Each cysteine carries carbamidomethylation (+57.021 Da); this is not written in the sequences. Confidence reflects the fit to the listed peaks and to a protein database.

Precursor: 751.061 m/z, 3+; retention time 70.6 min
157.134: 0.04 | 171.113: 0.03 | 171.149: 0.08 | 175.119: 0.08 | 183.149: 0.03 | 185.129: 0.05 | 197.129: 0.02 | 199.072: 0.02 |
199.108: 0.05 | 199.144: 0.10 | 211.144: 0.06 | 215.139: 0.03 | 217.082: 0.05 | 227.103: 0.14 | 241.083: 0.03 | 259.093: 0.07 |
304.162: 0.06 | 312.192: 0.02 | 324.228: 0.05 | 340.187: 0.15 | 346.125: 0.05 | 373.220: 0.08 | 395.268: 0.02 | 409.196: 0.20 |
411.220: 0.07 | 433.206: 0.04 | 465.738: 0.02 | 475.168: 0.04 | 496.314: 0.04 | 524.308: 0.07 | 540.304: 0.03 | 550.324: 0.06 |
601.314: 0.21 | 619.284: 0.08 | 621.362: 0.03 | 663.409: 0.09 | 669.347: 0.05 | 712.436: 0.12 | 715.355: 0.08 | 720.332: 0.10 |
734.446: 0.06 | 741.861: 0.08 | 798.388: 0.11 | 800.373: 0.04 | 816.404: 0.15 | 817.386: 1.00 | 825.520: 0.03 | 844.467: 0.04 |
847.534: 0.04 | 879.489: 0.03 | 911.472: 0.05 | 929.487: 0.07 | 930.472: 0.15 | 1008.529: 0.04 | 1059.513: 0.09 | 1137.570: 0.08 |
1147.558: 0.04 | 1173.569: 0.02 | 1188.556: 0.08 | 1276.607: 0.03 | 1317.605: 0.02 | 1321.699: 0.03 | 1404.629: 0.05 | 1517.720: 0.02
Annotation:
- y1 +R, 175.119
- y2 +E, 304.162
- y3 +E, 433.206
- y4 +W, 619.284
- y5 +T, 720.332
- y6 +P, 817.386
- y6(2+), 409.196
- y7 +L, 930.472
- y7(2+), 465.738
- y8 +E, 1059.513
- y9 +E, 1188.556
- y10 +E, 1317.605
- y11 +S, 1404.629
- y12 +L, 1517.720
- b2 +IA, 185.129
- b5 +PEI, 524.308
- b6 +P, 621.362
- b7 +L, 734.446
- b8 +L, 847.534
- b12, 1321.699
- a2, 157.134
- a5, 496.314
- int(PT-CO), 171.113
- int(IP-CO), 183.149
- int(SE-H2O), 199.072
- int(PT), 199.108
- int(IP), 211.144
- int(SE), 217.082
- int(PE), 227.103
- int(EE-H2O), 241.083
- int(EE), 259.093
- int(LPT), 312.192
- int(IPL), 324.228
- int(PEI), 340.187
- int(SEE), 346.125
- int(APEI), 411.220
- int(SEEE), 475.168
- int(PLLSE), 540.304
- int(PEIPL), 550.324
- int(PEIPLL), 663.409
- int(PLLSEE), 669.347
Shortlist:
#1 IAPEIPLLSEEELPTWEER (90%)
Monoisotopic mass: 2250.1420 Da
Intensity explained: 69%
Backbone bonds with an ion: 15 of 18
Source protein: 3'(2'),5'-bisphosphate nucleotidase CysQ (cysQ, A0A6L9JSW5)
Species: Photorhabdus laumondii
Likely interfering peptide: VVITATQMMESMITNPMPTR (3+, m/z 751.04): b2 199.144, y3 373.220, y5 601.314, y6 715.355, y7 816.404, b8 844.467, y8 929.487, y10 1147.558, y11 1276.607

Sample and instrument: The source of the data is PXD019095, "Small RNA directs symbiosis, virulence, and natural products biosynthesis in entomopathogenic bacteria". Sample organism: Photorhabdus laumondii. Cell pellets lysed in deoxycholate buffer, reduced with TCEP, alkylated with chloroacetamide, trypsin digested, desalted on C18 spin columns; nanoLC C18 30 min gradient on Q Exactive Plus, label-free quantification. The protease here was trypsin.